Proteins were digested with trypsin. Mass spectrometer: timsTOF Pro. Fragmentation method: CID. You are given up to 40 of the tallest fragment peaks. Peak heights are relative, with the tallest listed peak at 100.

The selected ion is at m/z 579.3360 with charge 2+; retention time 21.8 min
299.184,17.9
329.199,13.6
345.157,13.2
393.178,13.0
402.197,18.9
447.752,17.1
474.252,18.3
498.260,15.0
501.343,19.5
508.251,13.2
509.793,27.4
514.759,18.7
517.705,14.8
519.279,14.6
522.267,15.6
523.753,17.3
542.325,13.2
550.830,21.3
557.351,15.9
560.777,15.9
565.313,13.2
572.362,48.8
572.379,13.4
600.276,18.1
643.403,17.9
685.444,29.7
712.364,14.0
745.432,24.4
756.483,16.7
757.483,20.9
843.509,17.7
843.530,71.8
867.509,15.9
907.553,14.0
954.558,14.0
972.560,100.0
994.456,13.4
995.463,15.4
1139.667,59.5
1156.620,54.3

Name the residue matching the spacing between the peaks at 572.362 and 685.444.
The gap amounts to 113.082; the matching residue is leucine or isoleucine (L/I) at residue mass 113.084.

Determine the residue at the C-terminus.
That is arginine (R).

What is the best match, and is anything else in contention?
GKESAIAQVVR
Est. probability: 99%

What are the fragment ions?
y5 = 572.362 | y6 = 685.444 | y7 = 756.483 | y8 = 843.509 | y9 = 972.560 | y10++ = 550.830 | b4 = 402.197 | y9-H2O = 954.558 | y10-NH3++ = 542.325

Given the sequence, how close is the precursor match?
Calculation gives m/z 579.3355, hence an error of +0.9 ppm.

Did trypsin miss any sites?
Missed cleavage count: 1; located after K2.